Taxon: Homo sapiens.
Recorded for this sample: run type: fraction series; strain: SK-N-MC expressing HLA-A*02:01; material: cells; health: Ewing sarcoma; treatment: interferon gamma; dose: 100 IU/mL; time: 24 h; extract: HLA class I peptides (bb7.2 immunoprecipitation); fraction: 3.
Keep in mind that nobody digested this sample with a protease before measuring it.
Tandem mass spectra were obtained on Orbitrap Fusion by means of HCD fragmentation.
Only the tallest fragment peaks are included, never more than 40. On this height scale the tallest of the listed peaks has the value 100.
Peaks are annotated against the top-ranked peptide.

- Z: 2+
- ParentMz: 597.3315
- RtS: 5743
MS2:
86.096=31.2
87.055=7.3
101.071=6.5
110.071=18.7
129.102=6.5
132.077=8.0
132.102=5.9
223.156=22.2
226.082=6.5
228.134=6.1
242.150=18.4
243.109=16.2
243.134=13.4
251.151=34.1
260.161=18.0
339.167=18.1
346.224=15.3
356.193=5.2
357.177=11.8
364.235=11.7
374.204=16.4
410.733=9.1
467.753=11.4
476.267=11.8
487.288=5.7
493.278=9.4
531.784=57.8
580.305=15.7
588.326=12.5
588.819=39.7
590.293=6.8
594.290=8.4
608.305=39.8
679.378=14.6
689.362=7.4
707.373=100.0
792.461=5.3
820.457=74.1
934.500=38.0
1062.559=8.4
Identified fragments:
86.096: imm L/I
87.055: imm N
101.071: imm Q
110.071: imm H
132.102: y1
223.156: a2
228.134: int. LN
242.150: y2-H2O
243.109: int. NQ
243.134: y2-NH3
251.151: b2
260.161: y2
346.224: b3-H2O
356.193: y3-H2O
357.177: y3-NH3
364.235: b3
374.204: y3
410.733: b7++
467.753: b8++
487.288: y4
493.278: b4
531.784: b9++
588.326: parent-H2O++
588.819: parent-NH3++
590.293: b5-H2O
608.305: b5
679.378: a6
689.362: b6-H2O
707.373: b6
792.461: a7
820.457: b7
934.500: b8
1062.559: b9
Putative IDs: {"HLIEDVLNQL": "confident"}
Calculated monoisotopic mass: 1192.6452 Da
Backbone bonds with an ion: 8 of 9
Observed mass: 1192.648 Da